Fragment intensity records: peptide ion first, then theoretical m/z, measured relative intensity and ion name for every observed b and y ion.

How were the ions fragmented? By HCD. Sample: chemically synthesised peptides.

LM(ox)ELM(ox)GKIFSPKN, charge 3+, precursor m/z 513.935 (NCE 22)
133.0608 : 0.26 y1
261.1267 : 0.26 b2
261.1557 : 0.12 y2
296.6581 : 0.02 y5^2+
353.2001 : 0.03 y6^2+
358.2085 : 0.10 y3
390.1693 : 0.08 b3
418.2062 : 0.07 b7^2+
445.2405 : 0.10 y4
445.7584 : 0.05 y8^2+
474.7483 : 0.11 b8^2+
503.2534 : 0.04 b4
519.2761 : 0.08 y9^2+
548.2825 : 0.04 b9^2+
575.8181 : 0.15 y10^2+
591.7985 : 0.07 b10^2+
592.3090 : 0.21 y5
640.3394 : 1.00 y11^2+
650.2888 : 0.03 b5
704.3724 : 0.15 b12^2+
705.3930 : 0.11 y6
707.3102 : 0.01 b6
713.8571 : 0.43 y12^2+
835.4052 : 0.03 b7
890.5094 : 0.01 y8
948.4893 : 0.01 b8
1095.5577 : 0.02 b9
1182.5897 : 0.03 b10

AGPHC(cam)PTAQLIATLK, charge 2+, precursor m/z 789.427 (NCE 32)
147.1128 : 0.28 y1
260.1969 : 0.20 y2
361.2445 : 0.24 y3
363.1775 : 0.30 b4
432.2816 : 0.26 y4
460.7058 : 0.47 b9^2+
517.2478 : 0.70 b10^2+
523.2082 : 0.68 b5
545.3657 : 0.12 y5
573.7899 : 0.18 b11^2+
658.4498 : 0.08 y6
725.3978 : 0.40 y13^2+
753.9085 : 0.17 y14^2+
792.3458 : 0.07 b8
857.5455 : 0.09 y8
920.4043 : 0.31 b9
1033.4884 : 0.51 b10
1055.6459 : 1.00 y10
1146.5724 : 0.18 b11
1215.6765 : 0.44 y11
1217.6095 : 0.19 b12
1318.6572 : 0.09 b13
1352.7355 : 0.16 y12

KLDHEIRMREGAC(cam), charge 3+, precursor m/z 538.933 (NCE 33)
179.0485 : 0.28 y1
242.1863 : 0.04 b2
247.6397 : 0.01 b4^2+
250.0856 : 0.03 y2
307.1071 : 0.01 y3
312.1610 : 0.01 b5^2+
357.2133 : 0.08 b3
436.1497 : 0.01 y4
440.1998 : 0.01 y7^2+
446.7536 : 0.01 b7^2+
494.2722 : 0.02 b4
496.7419 : 0.59 y8^2+
561.2631 : 0.08 y9^2+
592.2508 : 0.01 y5
623.3148 : 0.06 b5
629.7926 : 0.84 y10^2+
654.8457 : 0.02 b10^2+
683.3564 : 0.01 b11^2+
687.3061 : 0.80 y11^2+
718.8750 : 0.01 b12^2+
723.2913 : 0.03 y6
743.8481 : 1.00 y12^2+
992.4764 : 0.01 y8

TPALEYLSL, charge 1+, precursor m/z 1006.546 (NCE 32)
199.1077 : 0.25 b2
270.1448 : 0.95 b3
383.2289 : 0.64 b4
512.2715 : 1.00 b5
675.3348 : 0.65 b6
788.4189 : 0.19 b7
875.4509 : 0.07 b8

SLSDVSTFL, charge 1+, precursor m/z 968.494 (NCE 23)
201.1234 : 0.04 b2
279.1703 : 0.12 y2
288.1554 : 0.03 b3
380.2180 : 0.04 y3
403.1823 : 0.32 b4
467.2500 : 0.22 y4
502.2508 : 0.90 b5
566.3184 : 0.12 y5
589.2828 : 0.44 b6
681.3454 : 0.06 y6
690.3304 : 0.45 b7
768.3774 : 0.14 y7
837.3989 : 1.00 b8

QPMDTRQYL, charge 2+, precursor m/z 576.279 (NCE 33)
132.1019 : 0.24 y1
295.1652 : 0.19 y2
365.1711 : 0.05 b6^2+
423.2238 : 0.04 y3
510.7320 : 0.61 b8^2+
512.2501 : 0.09 y8^2+
579.3250 : 0.21 y4
680.3726 : 1.00 y5
729.3348 : 0.10 b6
795.3995 : 0.57 y6
926.4400 : 1.00 y7
1023.4928 : 0.11 y8

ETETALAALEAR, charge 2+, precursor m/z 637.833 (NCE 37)
175.1190 : 0.22 y1
231.0975 : 0.22 b2
246.1561 : 0.49 y2
360.1401 : 0.03 b3
375.1987 : 0.12 y3
458.2665 : 0.01 y9^2+
461.1878 : 0.02 b4
488.2827 : 0.18 y4
532.2249 : 0.01 b5
559.3198 : 0.51 y5
630.3569 : 1.00 y6
743.4410 : 0.81 y7
814.4781 : 0.52 y8
915.5258 : 0.42 y9
1044.5684 : 0.23 y10
1145.6161 : 0.01 y11

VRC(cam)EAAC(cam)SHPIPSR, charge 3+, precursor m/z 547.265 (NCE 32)
175.1190 : 0.09 y1
285.1739 : 0.08 y5^2+
353.7034 : 0.03 y6^2+
359.2037 : 0.23 y3
397.2194 : 0.03 y7^2+
472.2878 : 0.06 y4
536.2266 : 0.15 b9^2+
545.2501 : 0.04 b4
569.3406 : 1.00 y5
616.2872 : 0.04 b5
641.2950 : 0.09 b11^2+
687.3243 : 0.07 b6
706.3995 : 0.03 y6
770.8590 : 0.04 y13^2+
793.4315 : 0.03 y7
847.3549 : 0.09 b7
934.3870 : 0.31 b8
1071.4458 : 0.10 b9